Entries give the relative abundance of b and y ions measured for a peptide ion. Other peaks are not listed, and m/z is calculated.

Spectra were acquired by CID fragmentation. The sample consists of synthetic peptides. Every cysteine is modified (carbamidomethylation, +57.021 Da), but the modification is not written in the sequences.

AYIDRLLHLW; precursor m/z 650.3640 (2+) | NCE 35
205.097 [0.03] "y1"
235.108 [0.02] "b2"
318.181 [0.13] "y2"
419.258 [0.03] "y6^2+"
455.240 [0.16] "y3"
491.777 [0.93] "b8^2+"
533.314 [0.06] "y8^2+"
548.319 [1.00] "b9^2+"
568.324 [0.03] "y4"
614.846 [0.02] "y9^2+"
619.320 [0.06] "b5"
732.404 [0.05] "b6"
837.509 [0.05] "y6"
845.488 [0.35] "b7"
952.536 [0.03] "y7"
982.547 [0.30] "b8"
1065.620 [0.03] "y8"
1095.631 [0.02] "b9"

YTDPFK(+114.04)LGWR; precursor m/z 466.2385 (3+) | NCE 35
175.119 [0.05] "y1"
265.118 [0.10] "b2"
266.156 [0.06] "y4^2+"
361.198 [0.11] "y2"
380.145 [0.20] "b3"
387.224 [0.19] "y5^2+"
418.220 [1.00] "y3"
433.706 [0.25] "b6^2+"
477.198 [0.03] "b4"
490.248 [0.36] "b7^2+"
509.285 [0.72] "y7^2+"
518.759 [0.07] "b8^2+"
531.304 [0.40] "y4"
566.799 [0.50] "y8^2+"
611.798 [0.02] "b9^2+"
617.322 [0.19] "y9^2+"
624.266 [0.37] "b5"
866.404 [0.05] "b6"

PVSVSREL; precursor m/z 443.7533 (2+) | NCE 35
197.128 [0.24] "b2"
284.160 [0.06] "b3"
313.685 [0.07] "b6^2+"
378.206 [0.08] "b7^2+"
383.229 [0.02] "b4"
417.246 [0.03] "y3"
504.278 [0.14] "y4"
603.346 [0.09] "y5"
626.362 [0.01] "b6"
690.378 [1.00] "y6"
755.405 [0.02] "b7"
789.446 [0.06] "y7"

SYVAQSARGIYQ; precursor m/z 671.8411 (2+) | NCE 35
251.103 [0.04] "b2"
310.140 [0.52] "y2"
350.171 [0.05] "b3"
421.208 [0.04] "b4"
461.741 [0.01] "y8^2+"
480.245 [0.10] "y4"
497.259 [0.01] "y9^2+"
517.275 [0.03] "b10^2+"
546.793 [0.05] "y10^2+"
549.267 [0.04] "b5"
598.807 [0.11] "b11^2+"
636.299 [0.12] "b6"
707.336 [0.08] "b7"
794.416 [0.14] "y7"
863.437 [0.21] "b8"
920.458 [0.02] "b9"
922.474 [0.08] "y8"
993.511 [0.10] "y9"
1033.542 [1.00] "b10"
1092.580 [0.03] "y10"
1196.606 [0.32] "b11"

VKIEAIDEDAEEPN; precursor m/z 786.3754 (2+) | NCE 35
230.114 [0.14] "y2"
341.255 [0.06] "b3"
359.156 [0.03] "y3"
470.297 [0.05] "b4"
488.199 [0.02] "y4"
541.334 [0.08] "b5"
542.780 [0.03] "b10^2+"
559.236 [0.04] "y5"
607.301 [0.02] "b11^2+"
654.419 [0.44] "b6"
671.822 [0.09] "b12^2+"
674.263 [0.05] "y6"
720.349 [0.25] "b13^2+"
736.841 [0.03] "y13^2+"
769.445 [0.40] "b7"
803.305 [0.02] "y7"
898.488 [0.08] "b8"
918.332 [0.18] "y8"
1013.515 [0.07] "b9"
1031.416 [0.06] "y9"
1084.552 [0.07] "b10"
1102.453 [0.05] "y10"
1213.595 [0.20] "b11"
1231.496 [0.01] "y11"
1342.637 [1.00] "b12"
1344.580 [0.08] "y12"

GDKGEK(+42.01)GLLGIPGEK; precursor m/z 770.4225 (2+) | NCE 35
276.155 [0.02] "y2"
301.151 [0.01] "b3"
333.177 [0.04] "y3"
357.213 [0.02] "y7^2+"
358.172 [0.02] "b4"
413.755 [0.02] "y8^2+"
430.230 [1.00] "y4"
442.266 [0.02] "y9^2+"
470.759 [0.01] "b9^2+"
487.215 [0.07] "b5"
499.269 [0.01] "b10^2+"
527.319 [0.02] "y10^2+"
543.314 [0.07] "y5"
555.811 [0.01] "b11^2+"
600.335 [0.35] "y6"
604.338 [0.03] "b12^2+"
620.351 [0.02] "y12^2+"
632.848 [0.04] "b13^2+"
657.320 [0.16] "b6"
684.398 [0.34] "y13^2+"
697.370 [0.04] "b14^2+"
713.419 [0.23] "y7"
714.342 [0.12] "b7"
741.912 [0.09] "y14^2+"
826.503 [0.12] "y8"
827.426 [0.12] "b8"
883.525 [0.21] "y9"
940.510 [0.26] "b9"
997.531 [0.06] "b10"
1053.630 [0.17] "y10"
1110.615 [0.95] "b11"
1182.673 [0.05] "y11"
1207.668 [0.02] "b12"
1239.694 [0.22] "y12"
1264.690 [0.02] "b13"
1393.732 [0.07] "b14"

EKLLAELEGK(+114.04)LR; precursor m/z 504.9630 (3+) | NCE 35
175.119 [0.07] "y1"
242.660 [0.11] "b4^2+"
258.145 [0.02] "b2"
265.674 [0.07] "y3^2+"
288.203 [0.20] "y2"
294.185 [0.21] "y4^2+"
358.706 [0.16] "y5^2+"
371.229 [0.03] "b3"
399.242 [0.04] "b7^2+"
415.248 [0.42] "y6^2+"
463.763 [0.07] "b8^2+"
479.769 [0.17] "y7^2+"
484.313 [0.05] "b4"
492.274 [0.03] "b9^2+"
515.288 [0.16] "y8^2+"
530.341 [0.11] "y3"
555.350 [0.03] "b5"
571.830 [0.19] "y9^2+"
587.362 [1.00] "y4"
613.343 [0.07] "b10^2+"
628.372 [0.38] "y10^2+"
669.885 [0.06] "b11^2+"
684.393 [0.10] "b6"
692.420 [0.02] "y11^2+"
716.405 [0.44] "y5"
797.477 [0.06] "b7"
829.489 [0.06] "y6"
926.519 [0.03] "b8"

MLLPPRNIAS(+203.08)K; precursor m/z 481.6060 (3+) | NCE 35
219.116 [0.01] "y2^2+"
245.132 [0.25] "b2"
358.216 [0.13] "b3"
437.224 [0.02] "y2"
446.248 [0.01] "y6^2+"
468.278 [0.02] "b8^2+"
494.775 [0.02] "y7^2+"
543.301 [0.62] "y8^2+"
599.843 [1.00] "y9^2+"
621.345 [0.18] "y4"
656.385 [0.39] "y10^2+"

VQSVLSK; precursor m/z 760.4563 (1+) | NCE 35
228.134 [0.09] "b2"
234.145 [0.14] "y2"
315.166 [0.24] "b3"
347.229 [0.66] "y3"
414.235 [0.19] "b4"
446.297 [0.27] "y4"
527.319 [0.23] "b5"
533.329 [1.00] "y5"
614.351 [0.19] "b6"
661.388 [0.15] "y6"

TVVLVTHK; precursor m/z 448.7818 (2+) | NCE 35
147.113 [0.02] "y1"
201.123 [0.28] "b2"
284.172 [0.02] "y2"
300.192 [0.12] "b3"
348.724 [0.28] "y6^2+"
385.219 [0.10] "y3"
398.258 [0.03] "y7^2+"
413.276 [0.07] "b4"
484.288 [0.19] "y4"
512.344 [0.02] "b5"
597.372 [0.32] "y5"
613.392 [0.01] "b6"
696.440 [1.00] "y6"
750.451 [0.04] "b7"

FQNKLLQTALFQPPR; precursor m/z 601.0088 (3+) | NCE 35
175.119 [0.02] "y1"
185.116 [0.02] "y3^2+"
259.640 [0.02] "b4^2+"
272.172 [0.03] "y2"
276.134 [0.08] "b2"
316.182 [0.02] "b5^2+"
322.679 [0.06] "y5^2+"
369.224 [0.63] "y3"
372.724 [0.03] "b6^2+"
379.221 [0.07] "y6^2+"
390.177 [0.03] "b3"
414.740 [0.06] "y7^2+"
436.753 [0.08] "b7^2+"
465.264 [0.06] "y8^2+"
487.277 [0.15] "b8^2+"
497.283 [0.37] "y4"
518.272 [0.08] "b4"
522.795 [0.72] "b9^2+"
529.293 [0.14] "y9^2+"
579.338 [0.89] "b10^2+"
585.835 [0.18] "y10^2+"
631.356 [0.10] "b5"
642.377 [0.02] "y11^2+"
644.352 [1.00] "y5"
652.872 [0.19] "b11^2+"
706.425 [0.04] "y12^2+"
716.901 [0.95] "b12^2+"
744.440 [0.15] "b6"
757.436 [0.76] "y6"
763.446 [0.18] "y13^2+"
765.427 [0.04] "b13^2+"
813.954 [0.05] "b14^2+"
827.475 [0.13] "y14^2+"
828.473 [0.17] "y7"
872.499 [0.11] "b7"
929.520 [0.13] "y8"
973.547 [0.04] "b8"
1044.584 [0.06] "b9"
1057.579 [0.02] "y9"
1157.668 [0.05] "b10"

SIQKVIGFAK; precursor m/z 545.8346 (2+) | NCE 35
201.123 [0.12] "b2"
218.150 [0.11] "y2"
329.182 [0.13] "b3"
335.218 [0.01] "b6^2+"
365.218 [0.07] "y3"
422.240 [0.39] "y4"
437.263 [1.00] "b8^2+"
445.777 [0.25] "y8^2+"
457.277 [0.08] "b4"
472.782 [0.05] "b9^2+"
502.319 [0.13] "y9^2+"
535.324 [0.38] "y5"
556.345 [0.16] "b5"
634.392 [0.50] "y6"
669.429 [0.20] "b6"
726.451 [0.07] "b7"
762.487 [0.45] "y7"
873.519 [0.26] "b8"
890.546 [0.35] "y8"
944.556 [0.22] "b9"